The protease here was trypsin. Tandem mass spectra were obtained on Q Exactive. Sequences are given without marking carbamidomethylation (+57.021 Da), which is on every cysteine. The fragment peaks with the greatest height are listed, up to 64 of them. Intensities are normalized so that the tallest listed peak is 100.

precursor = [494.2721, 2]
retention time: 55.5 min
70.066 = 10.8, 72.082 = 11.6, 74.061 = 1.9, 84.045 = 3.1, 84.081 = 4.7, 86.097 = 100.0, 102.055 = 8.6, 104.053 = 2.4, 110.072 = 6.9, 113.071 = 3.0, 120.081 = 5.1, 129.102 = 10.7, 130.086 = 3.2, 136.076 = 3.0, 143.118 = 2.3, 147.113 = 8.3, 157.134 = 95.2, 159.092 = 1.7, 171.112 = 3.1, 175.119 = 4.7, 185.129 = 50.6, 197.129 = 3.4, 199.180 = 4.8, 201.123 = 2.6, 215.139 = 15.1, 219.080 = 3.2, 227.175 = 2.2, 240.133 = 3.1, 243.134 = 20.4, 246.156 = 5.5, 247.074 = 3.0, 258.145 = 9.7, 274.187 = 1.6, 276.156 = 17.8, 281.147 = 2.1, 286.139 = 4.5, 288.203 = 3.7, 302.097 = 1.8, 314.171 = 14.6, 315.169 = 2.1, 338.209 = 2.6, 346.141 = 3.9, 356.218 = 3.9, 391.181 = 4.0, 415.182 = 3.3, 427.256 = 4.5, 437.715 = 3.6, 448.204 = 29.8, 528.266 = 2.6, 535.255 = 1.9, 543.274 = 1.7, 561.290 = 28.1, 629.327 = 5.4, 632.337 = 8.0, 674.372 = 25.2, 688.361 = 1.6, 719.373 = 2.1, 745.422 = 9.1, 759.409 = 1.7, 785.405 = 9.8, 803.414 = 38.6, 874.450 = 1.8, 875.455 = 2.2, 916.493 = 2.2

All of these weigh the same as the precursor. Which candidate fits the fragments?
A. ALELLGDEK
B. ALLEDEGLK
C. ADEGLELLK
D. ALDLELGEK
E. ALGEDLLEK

Choose A, ALELLGDEK.

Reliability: 0.99
Fragment annotation: 86.097 is immonium L/I | 157.134 is a(2) | 185.129 is b(2) | 803.414 is y(7) | 448.204 is y(4) | 561.290 is y(5) | 674.372 is y(6) | 243.134 is internal LE | 276.156 is y(2) | 215.139 is internal LE-CO | 314.171 is b(3) | 129.102 is y(1)-H2O | 785.405 is y(7)-H2O | 258.145 is y(2)-H2O | 102.055 is immonium E | 147.113 is y(1) | 199.180 is internal LL-CO | 84.081 is immonium K-NH3 | 427.256 is b(4) | 286.139 is internal LGD | 391.181 is y(3) | 356.218 is internal LEL | 415.182 is internal LGDE | 130.086 is y(1)-NH3 | 84.045 is immonium E-H2O | 171.112 is internal LG | 338.209 is internal LEL-H2O | 143.118 is internal LG-CO | 916.493 is y(8) | 227.175 is internal LL | 281.147 is y(5)²⁺ | 302.097 is internal GDE | 543.274 is y(5)-H2O